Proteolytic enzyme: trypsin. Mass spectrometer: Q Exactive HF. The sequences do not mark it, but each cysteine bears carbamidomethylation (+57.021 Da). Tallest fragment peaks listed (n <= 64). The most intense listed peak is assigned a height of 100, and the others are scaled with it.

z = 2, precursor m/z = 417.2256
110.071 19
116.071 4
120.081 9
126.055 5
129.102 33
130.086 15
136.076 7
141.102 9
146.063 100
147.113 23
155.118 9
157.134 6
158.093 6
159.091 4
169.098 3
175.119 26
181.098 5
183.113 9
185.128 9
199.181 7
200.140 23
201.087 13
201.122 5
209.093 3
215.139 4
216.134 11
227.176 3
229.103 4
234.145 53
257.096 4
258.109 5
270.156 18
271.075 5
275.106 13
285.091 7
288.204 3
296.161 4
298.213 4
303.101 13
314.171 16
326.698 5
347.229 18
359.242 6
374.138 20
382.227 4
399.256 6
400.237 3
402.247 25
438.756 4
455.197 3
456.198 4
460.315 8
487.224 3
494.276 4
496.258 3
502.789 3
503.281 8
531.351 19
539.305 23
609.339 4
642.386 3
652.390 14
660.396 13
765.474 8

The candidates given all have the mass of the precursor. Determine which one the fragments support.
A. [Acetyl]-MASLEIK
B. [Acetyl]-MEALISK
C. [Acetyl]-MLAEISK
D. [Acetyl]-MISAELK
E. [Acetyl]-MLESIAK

Choice B, [Acetyl]-MEALISK.

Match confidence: 85%
Marked peaks:
* 129.102 = y1-H2O
* 130.086 = y1-NH3
* 146.063 = a1
* 147.113 = y1
* 157.134 = internal AL-CO
* 183.113 = internal IS-H2O
* 185.128 = internal AL
* 199.181 = internal LI-CO
* 201.087 = internal EA
* 201.122 = internal IS
* 216.134 = y2-H2O
* 227.176 = internal LI
* 234.145 = y2
* 275.106 = a2
* 285.091 = b2-H2O
* 296.161 = internal EAL-H2O
* 298.213 = internal ALI
* 303.101 = b2
* 314.171 = internal EAL
* 347.229 = y3
* 374.138 = b3
* 460.315 = y4
* 487.224 = b4
* 531.351 = y5
* 642.386 = y6-H2O
* 660.396 = y6